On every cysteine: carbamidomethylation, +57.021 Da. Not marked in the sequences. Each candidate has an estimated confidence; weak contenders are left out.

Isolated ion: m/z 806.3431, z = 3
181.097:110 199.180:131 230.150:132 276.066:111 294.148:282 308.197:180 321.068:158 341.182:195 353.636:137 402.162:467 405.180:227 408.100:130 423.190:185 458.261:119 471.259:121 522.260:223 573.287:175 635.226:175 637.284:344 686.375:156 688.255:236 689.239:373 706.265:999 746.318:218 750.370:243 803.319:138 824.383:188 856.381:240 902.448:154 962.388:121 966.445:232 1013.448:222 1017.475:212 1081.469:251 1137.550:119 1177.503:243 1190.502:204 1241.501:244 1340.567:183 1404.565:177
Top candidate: CCSINAPPLYCDSEIDVEM[Oxidation]K [99%]
Modifications: oxidation on M19; Formula: C99H157N25O37S4; Monoisotopic mass: 2416.0055 Da; Mass error: +0.8 ppm; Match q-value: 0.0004; Order not shown by the fragments: I4-N5, P8-L9, S13-E14, M19-K20
Assigned peaks: 294.148 = y2 +M[Oxidation]K; 423.190 = y3 +E; 522.260 = y4 +V; 637.284 = y5 +D; 750.370 = y6 +I; 966.445 = y8 +SE; 1081.469 = y9 +D; 1241.501 = y10 +C; 1404.565 = y11 +Y; 856.381 = y14++ +PPL; 321.068 = b2 +CC; 408.100 = b3 +S; 635.226 = b5 +IN; 706.265 = b6 +A; 803.319 = b7 +P; 1013.448 = b9 +PL; 230.150 = y2-CH4SO; 405.180 = y3-H2O; 458.261 = y4-CH4SO; 573.287 = y5-CH4SO; 686.375 = y6-CH4SO; 902.448 = y8-CH4SO; 1017.475 = y9-CH4SO; 1177.503 = y10-CH4SO; 1340.567 = y11-CH4SO; 824.383 = y14-CH4SO++; 688.255 = b6-H2O; 689.239 = b6-NH3; 276.066 = internal CD; 308.197 = internal PPL; 471.259 = internal PPLY; 746.318 = internal PPLYCD

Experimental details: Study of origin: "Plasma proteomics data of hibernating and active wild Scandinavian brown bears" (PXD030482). Species of origin: Ursus arctos arctos. Digestion of the proteins employed trypsin. Instrument: Q Exactive HF (fragmentation by HCD).